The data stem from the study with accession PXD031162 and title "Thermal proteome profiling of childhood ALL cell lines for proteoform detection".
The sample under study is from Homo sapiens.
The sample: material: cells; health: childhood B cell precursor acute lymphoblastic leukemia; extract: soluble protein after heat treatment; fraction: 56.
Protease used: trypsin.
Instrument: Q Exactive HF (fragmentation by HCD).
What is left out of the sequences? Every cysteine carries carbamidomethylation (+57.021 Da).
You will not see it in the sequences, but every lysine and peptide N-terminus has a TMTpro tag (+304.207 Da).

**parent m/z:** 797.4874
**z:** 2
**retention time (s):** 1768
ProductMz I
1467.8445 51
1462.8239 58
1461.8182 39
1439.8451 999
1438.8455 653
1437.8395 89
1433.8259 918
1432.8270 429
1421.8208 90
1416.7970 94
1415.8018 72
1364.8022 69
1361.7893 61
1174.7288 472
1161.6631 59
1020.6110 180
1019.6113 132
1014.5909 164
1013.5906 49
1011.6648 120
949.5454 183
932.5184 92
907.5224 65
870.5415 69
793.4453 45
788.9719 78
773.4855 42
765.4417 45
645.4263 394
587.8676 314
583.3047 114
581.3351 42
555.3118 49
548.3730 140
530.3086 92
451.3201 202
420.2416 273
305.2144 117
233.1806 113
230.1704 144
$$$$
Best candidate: DYPLRPPK (confidence 99%)
PTMs: only the fixed ones | Theoretical neutral mass: 1592.9536 Da | Precursor mass error: +4.2 ppm | Matched intensity: 36% | Species: Homo sapiens | Residues the ladder does not order: P3-L4
Assigned peaks: [(1174.7288, "y_7"), (645.4263, "y_3"), (587.8676, "y_7^2+"), (420.2416, "b_1"), (451.3201, "y_1"), (949.5454, "b_5"), (548.3730, "y_2"), (1011.6648, "y_6"), (305.2144, "intact tag"), (583.3047, "b_2"), (530.3086, "int. YPLR"), (932.5184, "b_5-17"), (788.9719, "p-17^2+"), (555.3118, "a_2"), (793.4453, "b_4")]